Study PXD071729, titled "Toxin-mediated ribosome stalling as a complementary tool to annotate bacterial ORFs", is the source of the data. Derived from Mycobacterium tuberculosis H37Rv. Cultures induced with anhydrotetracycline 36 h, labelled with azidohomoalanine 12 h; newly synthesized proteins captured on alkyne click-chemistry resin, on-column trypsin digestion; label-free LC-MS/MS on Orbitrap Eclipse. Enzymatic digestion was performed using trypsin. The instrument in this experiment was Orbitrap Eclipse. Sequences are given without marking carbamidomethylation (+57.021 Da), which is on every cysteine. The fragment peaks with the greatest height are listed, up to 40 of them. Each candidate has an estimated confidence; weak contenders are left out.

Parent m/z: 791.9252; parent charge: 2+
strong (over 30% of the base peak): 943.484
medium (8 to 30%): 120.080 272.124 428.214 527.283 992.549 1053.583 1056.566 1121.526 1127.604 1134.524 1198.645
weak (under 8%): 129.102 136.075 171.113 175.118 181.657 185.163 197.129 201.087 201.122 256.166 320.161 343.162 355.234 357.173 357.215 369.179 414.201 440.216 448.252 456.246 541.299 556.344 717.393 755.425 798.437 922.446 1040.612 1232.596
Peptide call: VGDIAALPEAIEAASR (0.90)
Backbone bonds with an ion: 7 of 15
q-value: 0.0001
Protein match: Pyruvate carboxylase (pca, I6YEU0)
Protein positions: 171-186
Organism: Mycobacterium tuberculosis
Neutral mass: 1581.836 Da
Peak assignments: a2 129.10, y1 175.12, EA internal 201.09, IAA internal 256.17, b3 272.12, b5 456.25, b6 527.28, y7 717.39, y9 943.48, y10 1056.57, y11 1127.60, y12 1198.65